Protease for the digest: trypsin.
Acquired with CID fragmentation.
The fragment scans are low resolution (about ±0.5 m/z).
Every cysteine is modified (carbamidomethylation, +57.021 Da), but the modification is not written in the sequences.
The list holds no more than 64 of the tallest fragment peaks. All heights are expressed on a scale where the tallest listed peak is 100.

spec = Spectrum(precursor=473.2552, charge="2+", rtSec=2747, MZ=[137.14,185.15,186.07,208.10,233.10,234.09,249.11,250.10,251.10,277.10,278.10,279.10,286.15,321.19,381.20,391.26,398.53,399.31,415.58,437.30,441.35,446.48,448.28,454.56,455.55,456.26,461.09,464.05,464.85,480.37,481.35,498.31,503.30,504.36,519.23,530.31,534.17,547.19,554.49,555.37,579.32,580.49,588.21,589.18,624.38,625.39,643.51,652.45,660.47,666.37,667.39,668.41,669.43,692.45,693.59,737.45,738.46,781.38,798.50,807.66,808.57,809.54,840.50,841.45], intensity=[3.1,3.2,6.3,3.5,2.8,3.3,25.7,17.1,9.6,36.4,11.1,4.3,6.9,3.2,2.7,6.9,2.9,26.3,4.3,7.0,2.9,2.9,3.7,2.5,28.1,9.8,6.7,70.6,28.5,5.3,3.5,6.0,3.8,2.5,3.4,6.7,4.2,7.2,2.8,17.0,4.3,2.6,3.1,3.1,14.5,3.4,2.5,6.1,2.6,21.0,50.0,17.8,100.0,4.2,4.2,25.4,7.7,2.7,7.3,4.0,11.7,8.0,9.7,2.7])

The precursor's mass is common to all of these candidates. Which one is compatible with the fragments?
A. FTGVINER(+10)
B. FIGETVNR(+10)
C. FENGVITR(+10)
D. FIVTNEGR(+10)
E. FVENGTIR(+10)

C. Matched b and y ion counts: 4 for A, 5 for B, 14 for C, 4 for D and 6 for E.

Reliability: 0.99
Annotated peaks: 185.15 [y_1], 249.11 [a_2], 277.10 [b_2], 286.15 [y_2], 391.26 [b_3], 399.31 [y_3], 448.28 [b_4], 464.05 [parent-H2O^2+], 480.37 [y_4-H2O], 498.31 [y_4], 519.23 [a_5], 530.31 [b_5-NH3], 547.19 [b_5], 555.37 [y_5], 652.45 [y_6-NH3], 660.47 [b_6], 669.43 [y_6], 781.38 [y_7-NH3], 798.50 [y_7]